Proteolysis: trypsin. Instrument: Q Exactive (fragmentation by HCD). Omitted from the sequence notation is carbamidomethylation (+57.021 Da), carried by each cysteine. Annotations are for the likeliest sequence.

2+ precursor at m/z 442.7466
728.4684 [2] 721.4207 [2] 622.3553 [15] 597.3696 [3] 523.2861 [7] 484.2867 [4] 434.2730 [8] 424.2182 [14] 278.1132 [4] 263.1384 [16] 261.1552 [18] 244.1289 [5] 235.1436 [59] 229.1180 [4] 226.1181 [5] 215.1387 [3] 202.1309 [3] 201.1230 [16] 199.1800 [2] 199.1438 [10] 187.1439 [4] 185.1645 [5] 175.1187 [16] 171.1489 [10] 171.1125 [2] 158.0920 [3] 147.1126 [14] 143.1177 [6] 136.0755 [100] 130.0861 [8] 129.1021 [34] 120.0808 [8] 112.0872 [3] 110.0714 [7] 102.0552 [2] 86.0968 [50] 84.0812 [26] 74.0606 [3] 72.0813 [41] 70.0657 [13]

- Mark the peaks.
  147.1126 y1 +K, 261.1552 y2 +N, 424.2182 y3 +Y, 523.2861 y4 +V, 622.3553 y5 +V, 721.4207 y6 +V, 263.1384 b2 +YV, 129.1021 y1-H2O, 130.0861 y1-NH3, 244.1289 y2-NH3, 235.1436 a2, 171.1489 internal-VV-CO, 199.1438 internal-VV, 278.1132 internal-YN, 72.0813 immonium V, 84.0812 immonium K-NH3, 136.0755 immonium Y

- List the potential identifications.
    YVVVYNK (prob. 0.99)